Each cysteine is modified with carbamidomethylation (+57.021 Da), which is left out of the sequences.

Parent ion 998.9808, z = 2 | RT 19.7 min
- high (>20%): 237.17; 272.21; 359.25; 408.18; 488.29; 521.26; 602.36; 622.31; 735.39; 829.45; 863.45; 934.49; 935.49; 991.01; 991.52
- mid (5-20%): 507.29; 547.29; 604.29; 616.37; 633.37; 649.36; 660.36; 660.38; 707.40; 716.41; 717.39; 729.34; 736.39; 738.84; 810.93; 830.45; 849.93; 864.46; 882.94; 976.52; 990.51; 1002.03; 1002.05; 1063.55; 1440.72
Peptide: ITYEDIQASFNNIESPR - 99%
Modifications: none | Formula: C87H133N23O31 | Precursor error: -3.4 ppm | Organism: Saccharomyces cerevisiae | Neutral mass: 1995.947 Da | Residues the ladder does not order: I1-E4, N11-I13, P16-R17
Fragment annotation:
  272.21 y2
  359.25 y3
  488.29 y4
  507.29 b4
  604.29 b5-H2O
  622.31 b5
  707.40 a6
  735.39 b6
  736.39 b6 isotope
  829.45 y7
  830.45 y7 isotope
  863.45 b7
  864.46 b7 isotope
  882.94 y15-H2O++
  934.49 b8
  976.52 y8
  1063.55 y9

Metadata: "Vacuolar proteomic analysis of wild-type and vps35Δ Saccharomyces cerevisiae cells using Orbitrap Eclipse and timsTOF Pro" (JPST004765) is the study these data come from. The sample was prepared from Saccharomyces cerevisiae. Sample details: strain: BY4741; material: isolated vacuoles; genotype: vps35 deletion; time: stationary phase. For digestion, trypsin was used. Fragments were measured at unit resolution, so match them within 0.5 m/z.